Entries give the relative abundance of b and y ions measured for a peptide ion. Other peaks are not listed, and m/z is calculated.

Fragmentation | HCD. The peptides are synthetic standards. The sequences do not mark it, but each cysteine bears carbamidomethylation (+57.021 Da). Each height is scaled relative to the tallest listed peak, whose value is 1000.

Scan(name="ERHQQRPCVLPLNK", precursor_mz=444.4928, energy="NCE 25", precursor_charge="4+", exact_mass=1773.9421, peak_list={
    131.081: (10, "y2 2+"),
    147.113: (80, "y1"),
    212.109: (40, "b3 2+"),
    236.150: (120, "y4 2+"),
    261.156: (150, "y2"),
    276.138: (10, "b4 2+"),
    286.151: (20, "b2"),
    292.692: (10, "y5 2+"),
    364.842: (180, "b8 3+"),
    374.240: (70, "y3"),
    397.865: (260, "b9 3+"),
    418.218: (20, "b6 2+"),
    423.210: (60, "b3"),
    435.560: (180, "b10 3+"),
    451.587: (30, "y11 3+"),
    467.910: (20, "b11 3+"),
    471.293: (920, "y4"),
    497.273: (10, "y12 3+"),
    546.759: (310, "b8 2+"),
    548.818: (20, "y9 2+"),
    551.268: (30, "b4"),
    584.377: (60, "y5"),
    596.294: (1000, "b9 2+"),
    612.848: (30, "y10 2+"),
    652.836: (460, "b10 2+"),
    676.877: (50, "y11 2+"),
    757.904: (90, "b12 2+")
})

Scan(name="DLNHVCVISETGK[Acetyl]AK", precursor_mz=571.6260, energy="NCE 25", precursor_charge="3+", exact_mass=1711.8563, peak_list={
    147.113: (20, "y1"),
    218.150: (30, "y2"),
    229.118: (20, "b2"),
    273.666: (20, "y5 2+"),
    370.163: (120, "b6 2+"),
    381.703: (60, "y7 2+"),
    388.255: (20, "y3"),
    419.697: (180, "b7 2+"),
    438.245: (60, "y8 2+"),
    445.277: (210, "y4"),
    476.239: (80, "b8 2+"),
    480.220: (20, "b4"),
    519.755: (100, "b9 2+"),
    546.325: (320, "y5"),
    579.289: (60, "b5"),
    634.801: (30, "b11 2+"),
    675.367: (200, "y6"),
    739.319: (270, "b6"),
    742.880: (50, "y13 2+"),
    762.399: (1000, "y7"),
    838.388: (810, "b7"),
    875.483: (140, "y8"),
    951.472: (180, "b8"),
    1038.504: (30, "b9"),
    1167.546: (20, "b10")
})

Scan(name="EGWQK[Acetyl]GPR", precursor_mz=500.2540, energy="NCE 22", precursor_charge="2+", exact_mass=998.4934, peak_list={
    175.119: (20, "y1"),
    187.071: (10, "b2"),
    272.172: (190, "y2"),
    314.182: (120, "y5 2+"),
    329.193: (1000, "y3"),
    373.151: (50, "b3"),
    407.222: (280, "y6 2+"),
    435.733: (70, "y7 2+"),
    499.299: (600, "y4"),
    501.209: (40, "b4"),
    627.357: (310, "y5"),
    671.315: (70, "b5"),
    728.336: (30, "b6"),
    813.437: (40, "y6"),
    870.458: (20, "y7")
})

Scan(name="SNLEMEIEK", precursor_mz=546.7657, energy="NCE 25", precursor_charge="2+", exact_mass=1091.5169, peak_list={
    147.113: (90, "y1"),
    202.082: (1000, "b2"),
    276.155: (120, "y2"),
    315.166: (220, "b3"),
    389.239: (100, "y3"),
    444.209: (70, "b4"),
    446.228: (140, "y7 2+"),
    503.250: (40, "y8 2+"),
    518.282: (170, "y4"),
    649.323: (970, "y5"),
    704.292: (20, "b6"),
    778.365: (960, "y6"),
    891.449: (990, "y7"),
    1005.492: (20, "y8")
})

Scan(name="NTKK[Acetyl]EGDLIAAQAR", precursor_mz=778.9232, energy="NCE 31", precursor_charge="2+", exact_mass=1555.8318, peak_list={
    175.119: (130, "y1"),
    216.098: (50, "b2"),
    344.193: (40, "b3"),
    374.215: (40, "y3"),
    445.252: (120, "y4"),
    514.298: (270, "b4"),
    516.289: (270, "y5"),
    629.373: (210, "y6"),
    643.341: (140, "b5"),
    671.378: (570, "y12 2+"),
    721.902: (160, "y13 2+"),
    742.457: (340, "y7"),
    857.484: (120, "y8"),
    914.505: (720, "y9"),
    928.473: (40, "b8"),
    1043.548: (1000, "y10"),
    1213.654: (960, "y11"),
    1341.749: (60, "y12")
})